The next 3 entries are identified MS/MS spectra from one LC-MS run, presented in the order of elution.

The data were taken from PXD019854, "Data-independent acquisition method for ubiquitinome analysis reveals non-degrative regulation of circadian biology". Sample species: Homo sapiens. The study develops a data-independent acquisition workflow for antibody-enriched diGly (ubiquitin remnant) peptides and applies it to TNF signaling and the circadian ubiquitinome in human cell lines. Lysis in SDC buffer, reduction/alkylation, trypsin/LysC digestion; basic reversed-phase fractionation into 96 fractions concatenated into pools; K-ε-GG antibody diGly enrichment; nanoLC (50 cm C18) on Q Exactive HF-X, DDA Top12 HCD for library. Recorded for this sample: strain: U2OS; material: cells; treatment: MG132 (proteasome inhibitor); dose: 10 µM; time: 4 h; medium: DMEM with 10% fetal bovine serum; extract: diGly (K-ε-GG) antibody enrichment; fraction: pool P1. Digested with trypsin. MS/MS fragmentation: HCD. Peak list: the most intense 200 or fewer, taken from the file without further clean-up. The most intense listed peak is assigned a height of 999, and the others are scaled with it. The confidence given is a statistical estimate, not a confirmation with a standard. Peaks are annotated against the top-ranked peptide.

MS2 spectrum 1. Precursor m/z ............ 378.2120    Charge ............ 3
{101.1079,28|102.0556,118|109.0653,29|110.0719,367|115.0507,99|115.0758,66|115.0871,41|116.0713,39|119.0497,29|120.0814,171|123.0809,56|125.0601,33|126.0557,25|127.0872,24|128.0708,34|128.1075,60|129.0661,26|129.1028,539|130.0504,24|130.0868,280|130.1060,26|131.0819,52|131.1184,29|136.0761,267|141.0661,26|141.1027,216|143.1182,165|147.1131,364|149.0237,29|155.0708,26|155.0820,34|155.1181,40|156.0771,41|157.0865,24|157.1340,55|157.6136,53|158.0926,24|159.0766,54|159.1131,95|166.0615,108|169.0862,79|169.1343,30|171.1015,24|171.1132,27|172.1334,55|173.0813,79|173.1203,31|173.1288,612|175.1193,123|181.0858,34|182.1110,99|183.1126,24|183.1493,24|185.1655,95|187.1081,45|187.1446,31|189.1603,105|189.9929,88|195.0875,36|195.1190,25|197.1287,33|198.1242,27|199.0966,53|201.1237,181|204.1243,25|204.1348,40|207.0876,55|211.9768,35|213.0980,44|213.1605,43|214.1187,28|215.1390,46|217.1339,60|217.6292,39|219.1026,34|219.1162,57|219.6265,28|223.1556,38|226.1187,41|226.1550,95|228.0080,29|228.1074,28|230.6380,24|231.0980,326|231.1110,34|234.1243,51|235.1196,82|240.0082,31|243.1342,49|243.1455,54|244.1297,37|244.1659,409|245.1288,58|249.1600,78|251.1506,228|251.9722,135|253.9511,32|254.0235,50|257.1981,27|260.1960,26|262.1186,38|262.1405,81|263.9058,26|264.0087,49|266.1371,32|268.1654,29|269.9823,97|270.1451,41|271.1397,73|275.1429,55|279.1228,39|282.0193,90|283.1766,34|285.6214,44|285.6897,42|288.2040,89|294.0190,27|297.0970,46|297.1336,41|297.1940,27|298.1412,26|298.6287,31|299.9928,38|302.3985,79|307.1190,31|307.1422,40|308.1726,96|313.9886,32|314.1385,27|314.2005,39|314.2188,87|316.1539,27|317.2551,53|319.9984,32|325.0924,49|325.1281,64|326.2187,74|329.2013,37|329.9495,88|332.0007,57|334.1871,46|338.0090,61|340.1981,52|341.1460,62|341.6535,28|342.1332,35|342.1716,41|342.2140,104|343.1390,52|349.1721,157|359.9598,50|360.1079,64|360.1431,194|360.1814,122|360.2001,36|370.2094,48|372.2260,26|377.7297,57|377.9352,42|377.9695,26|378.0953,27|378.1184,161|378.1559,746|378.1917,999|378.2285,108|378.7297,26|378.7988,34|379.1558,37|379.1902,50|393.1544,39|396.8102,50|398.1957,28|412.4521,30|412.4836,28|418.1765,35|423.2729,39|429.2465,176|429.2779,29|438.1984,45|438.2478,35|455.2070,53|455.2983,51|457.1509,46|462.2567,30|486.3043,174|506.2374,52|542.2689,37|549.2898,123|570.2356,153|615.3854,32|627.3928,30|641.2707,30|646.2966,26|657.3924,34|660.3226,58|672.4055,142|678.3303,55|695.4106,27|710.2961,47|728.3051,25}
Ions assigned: 101.1079: imm. K, 102.0556: imm. E, 129.1028: y(1)-H2O, 130.0868: y(1)-NH3, 130.1060: y(1)-H2O 13C, 147.1131: y(1), 244.1297: y(2)-H2O, 262.1405: y(2), 314.2188: a(2), 342.2140: b(2), 349.1721: y(3), 455.2983: b(3), 462.2567: y(4), 549.2898: y(5), 660.3226: y(6)-H2O, 678.3303: y(6)
Best candidate: K(+114.04)VLESLSDK (very likely)
Calculated mass: 1131.6136 Da
Protein match: Uncharacterized protein C20orf96 (C20orf96, Q9NUD7)

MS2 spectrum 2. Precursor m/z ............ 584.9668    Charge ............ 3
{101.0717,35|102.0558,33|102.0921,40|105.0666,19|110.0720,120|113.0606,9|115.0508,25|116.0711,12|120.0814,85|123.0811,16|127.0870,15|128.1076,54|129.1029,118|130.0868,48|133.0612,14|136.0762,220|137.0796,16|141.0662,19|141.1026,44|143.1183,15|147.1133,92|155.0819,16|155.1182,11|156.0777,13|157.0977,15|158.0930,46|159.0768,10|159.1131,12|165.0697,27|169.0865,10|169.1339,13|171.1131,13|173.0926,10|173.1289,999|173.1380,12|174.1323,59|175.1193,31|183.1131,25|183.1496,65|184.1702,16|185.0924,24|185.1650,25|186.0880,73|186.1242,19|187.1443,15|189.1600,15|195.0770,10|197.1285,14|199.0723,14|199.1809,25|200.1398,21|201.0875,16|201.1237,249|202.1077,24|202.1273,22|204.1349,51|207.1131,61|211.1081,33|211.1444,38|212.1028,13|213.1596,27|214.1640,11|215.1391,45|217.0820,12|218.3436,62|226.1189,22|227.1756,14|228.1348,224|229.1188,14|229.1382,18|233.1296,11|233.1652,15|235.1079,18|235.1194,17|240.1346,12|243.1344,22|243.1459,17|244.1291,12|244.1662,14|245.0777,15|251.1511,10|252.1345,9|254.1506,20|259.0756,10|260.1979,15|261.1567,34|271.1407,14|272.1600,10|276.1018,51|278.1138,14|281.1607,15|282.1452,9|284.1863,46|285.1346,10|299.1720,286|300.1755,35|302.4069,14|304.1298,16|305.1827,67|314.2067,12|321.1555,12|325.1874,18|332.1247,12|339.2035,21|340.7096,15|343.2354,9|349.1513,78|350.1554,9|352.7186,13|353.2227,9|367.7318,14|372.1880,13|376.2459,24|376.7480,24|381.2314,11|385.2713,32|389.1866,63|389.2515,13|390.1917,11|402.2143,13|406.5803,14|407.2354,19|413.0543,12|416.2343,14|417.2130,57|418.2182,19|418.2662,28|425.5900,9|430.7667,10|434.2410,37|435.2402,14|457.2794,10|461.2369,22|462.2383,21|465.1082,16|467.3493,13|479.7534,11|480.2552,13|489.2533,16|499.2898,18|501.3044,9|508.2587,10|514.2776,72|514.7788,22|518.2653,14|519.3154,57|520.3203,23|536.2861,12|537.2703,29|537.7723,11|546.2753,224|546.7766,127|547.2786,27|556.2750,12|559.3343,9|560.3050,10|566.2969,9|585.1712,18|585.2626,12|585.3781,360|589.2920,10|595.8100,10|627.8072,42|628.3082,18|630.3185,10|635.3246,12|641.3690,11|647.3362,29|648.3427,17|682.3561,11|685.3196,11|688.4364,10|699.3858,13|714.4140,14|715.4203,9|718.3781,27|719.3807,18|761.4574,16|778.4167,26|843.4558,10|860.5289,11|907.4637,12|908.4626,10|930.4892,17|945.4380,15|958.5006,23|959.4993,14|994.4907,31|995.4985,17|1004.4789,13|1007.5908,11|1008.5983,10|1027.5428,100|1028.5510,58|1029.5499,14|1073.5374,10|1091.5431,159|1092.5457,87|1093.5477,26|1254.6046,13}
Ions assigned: 102.0558: imm. E, 129.1029: y(1)-H2O, 130.0868: y(1)-NH3, 136.0762: imm. Y, 137.0796: imm. Y 13C, 147.1133: y(1), 157.0977: internal PS-CO, 158.0930: internal NA-CO, 173.1289: a(2), 174.1323: a(2) 13C, 183.1131: b(2)-H2O, 185.0924: internal PS, 186.0880: internal NA, 199.0723: internal SE-H2O, 199.1809: internal IL-CO, 200.1398: internal LN-CO, 201.1237: b(2), 202.1273: b(2) 13C, 207.1131: internal AY-CO, 217.0820: internal SE, 227.1756: internal IL, 228.1348: internal LN, 229.1382: internal LN 13C, 235.1079: internal AY, 260.1979: y(2), 299.1720: internal LNA, 300.1755: internal LNA 13C, 314.2067: b(3), 343.2354: y(3)-CH4SO, 349.1513: internal NAY, 350.1554: internal NAY 13C, 372.1880: internal EK(+114.04), 407.2354: y(3), 462.2383: internal LNAY, 499.2898: b(5), 514.2776: y(8)-CH4SO^2, 514.7788: y(8)-CH4SO^2 13C, 518.2653: y(4)-H2O, 537.2703: y(8)-H2O^2, 537.7723: y(8)-H2O^2 13C, 546.2753: y(8)^2, 546.7766: y(8)^2 13C, 547.2786: y(8)^2 13C2, 556.2750: internal PSEK(+114.04), 595.8100: y(9)-CH4SO^2, 627.8072: y(9)^2, 628.3082: y(9)^2 13C, 685.3196: internal PSEK(+114.04)E, 714.4140: y(5)-CH4SO, 715.4203: y(5)-CH4SO 13C, 778.4167: y(5), 843.4558: y(6)-CH4SO, 907.4637: y(6), 908.4626: y(6) 13C, 930.4892: y(7)-CH4SO, 994.4907: y(7), 995.4985: y(7) 13C, 1027.5428: y(8)-CH4SO, 1028.5510: y(8)-CH4SO 13C, 1029.5499: y(8)-CH4SO 13C2, 1073.5374: y(8)-H2O, 1091.5431: y(8), 1092.5457: y(8) 13C, 1093.5477: y(8) 13C2, 1254.6046: y(9)
Best candidate: SILNAYPSEK(+114.04)EM(+15.99)LK (near certain)
Calculated mass: 1751.8764 Da
Protein match: Sacsin (SACS, Q9NZJ4)

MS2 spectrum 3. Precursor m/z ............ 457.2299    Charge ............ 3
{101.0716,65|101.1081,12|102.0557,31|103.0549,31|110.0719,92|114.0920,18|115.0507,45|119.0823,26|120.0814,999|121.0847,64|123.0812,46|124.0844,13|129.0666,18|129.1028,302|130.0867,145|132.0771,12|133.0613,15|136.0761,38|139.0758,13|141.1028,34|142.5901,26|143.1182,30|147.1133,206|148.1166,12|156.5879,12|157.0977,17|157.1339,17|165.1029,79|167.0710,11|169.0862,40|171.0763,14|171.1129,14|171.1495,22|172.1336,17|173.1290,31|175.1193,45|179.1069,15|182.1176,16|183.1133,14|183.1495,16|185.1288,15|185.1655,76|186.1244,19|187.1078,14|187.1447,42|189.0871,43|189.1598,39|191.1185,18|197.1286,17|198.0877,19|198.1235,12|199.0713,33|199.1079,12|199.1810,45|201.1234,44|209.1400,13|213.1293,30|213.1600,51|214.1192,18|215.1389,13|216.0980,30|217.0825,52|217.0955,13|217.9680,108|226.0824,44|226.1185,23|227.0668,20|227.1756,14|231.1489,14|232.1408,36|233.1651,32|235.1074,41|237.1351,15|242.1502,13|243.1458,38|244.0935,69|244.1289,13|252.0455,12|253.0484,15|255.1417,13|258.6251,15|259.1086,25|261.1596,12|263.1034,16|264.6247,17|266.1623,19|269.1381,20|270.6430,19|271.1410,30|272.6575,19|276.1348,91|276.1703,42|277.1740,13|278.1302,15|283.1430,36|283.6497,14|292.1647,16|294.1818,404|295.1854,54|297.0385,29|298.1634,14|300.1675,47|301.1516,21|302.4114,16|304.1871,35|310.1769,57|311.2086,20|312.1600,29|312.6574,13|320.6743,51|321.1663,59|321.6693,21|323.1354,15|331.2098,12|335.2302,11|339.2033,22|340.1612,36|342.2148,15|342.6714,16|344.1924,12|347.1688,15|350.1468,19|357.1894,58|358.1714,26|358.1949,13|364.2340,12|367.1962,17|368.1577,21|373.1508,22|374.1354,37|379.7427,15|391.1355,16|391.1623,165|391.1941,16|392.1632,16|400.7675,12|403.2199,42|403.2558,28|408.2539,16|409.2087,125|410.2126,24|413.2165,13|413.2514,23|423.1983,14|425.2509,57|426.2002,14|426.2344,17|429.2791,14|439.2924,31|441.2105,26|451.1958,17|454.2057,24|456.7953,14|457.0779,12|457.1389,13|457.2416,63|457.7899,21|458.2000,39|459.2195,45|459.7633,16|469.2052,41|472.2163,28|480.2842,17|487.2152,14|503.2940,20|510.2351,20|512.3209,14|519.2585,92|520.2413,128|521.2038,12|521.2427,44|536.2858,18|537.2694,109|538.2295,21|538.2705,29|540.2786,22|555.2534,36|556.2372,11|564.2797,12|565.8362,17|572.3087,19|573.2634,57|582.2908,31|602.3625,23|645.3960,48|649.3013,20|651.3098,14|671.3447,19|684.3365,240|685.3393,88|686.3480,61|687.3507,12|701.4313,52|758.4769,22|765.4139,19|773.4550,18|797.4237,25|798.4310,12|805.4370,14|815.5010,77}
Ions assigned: 101.0716: imm. Q, 101.1081: imm. K, 120.0814: imm. F, 121.0847: imm. F 13C, 129.1028: y(1)-H2O, 130.0867: y(1)-NH3, 147.1133: y(1), 148.1166: y(1) 13C, 187.1447: internal TL-CO, 189.0871: internal DT-CO, 197.1286: internal TL-H2O, 199.0713: internal DT-H2O, 215.1389: internal TL, 216.0980: internal QD-CO, 217.0825: internal DT, 233.1651: internal LF-CO, 235.1074: internal DF-CO, 244.0935: internal QD, 261.1596: internal LF, 263.1034: internal DF, 269.1381: y(4)^2, 276.1348: internal FQ, 276.1703: y(2)-H2O, 277.1740: y(2)-H2O 13C, 278.1302: b(4)-H2O^2, 294.1818: y(2), 295.1854: y(2) 13C, 340.1612: b(2)-NH3, 342.6714: y(5)^2, 357.1894: b(2), 358.1714: internal K(+114.04)D, 358.1949: b(2) 13C, 391.1623: internal FQD, 392.1632: internal FQD 13C, 409.2087: y(3), 410.2126: y(3) 13C, 441.2105: internal K(+114.04)DT-H2O, 454.2057: b(3)-H2O, 459.2195: internal K(+114.04)DT, 472.2163: b(3), 519.2585: y(4)-H2O, 520.2413: y(4)-NH3, 521.2427: y(4)-NH3 13C, 537.2694: y(4), 538.2295: internal FQDF, 538.2705: y(4) 13C, 555.2534: b(4)-H2O, 556.2372: b(4)-NH3, 572.3087: internal K(+114.04)DTL, 573.2634: b(4), 684.3365: y(5), 685.3393: prec^2, 797.4237: y(6), 798.4310: y(6) 13C
Best candidate: NK(+114.04)DTLFQDFK (near certain)
Calculated mass: 1368.6674 Da
Protein match: Unconventional myosin-Id (MYO1D, O94832)